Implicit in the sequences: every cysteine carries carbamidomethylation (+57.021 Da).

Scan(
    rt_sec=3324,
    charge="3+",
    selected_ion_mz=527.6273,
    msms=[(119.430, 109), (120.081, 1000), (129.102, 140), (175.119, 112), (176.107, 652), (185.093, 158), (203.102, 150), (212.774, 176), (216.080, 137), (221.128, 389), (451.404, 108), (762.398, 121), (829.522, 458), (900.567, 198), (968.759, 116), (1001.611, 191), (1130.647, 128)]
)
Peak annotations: y1 = 175.119 | y7 = 829.522 | y8 = 900.567 | y9 = 1001.611 | y10 = 1130.647 | a2 = 221.128 | internal-TT-H2O = 185.093 | internal-TT = 203.102 | imm(F) = 120.081
Candidate: FTTTETASLNVIKR
How sure: 90%
From protein: Transcriptional regulator NrdR (nrdR, A0ACD4BAF9)
Stretches of unproven order: F1-T4, S8-K13

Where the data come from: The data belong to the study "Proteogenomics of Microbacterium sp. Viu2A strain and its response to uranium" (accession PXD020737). The sample material stems from Microbacterium sp. Protease used: trypsin. The data come from Q Exactive HF.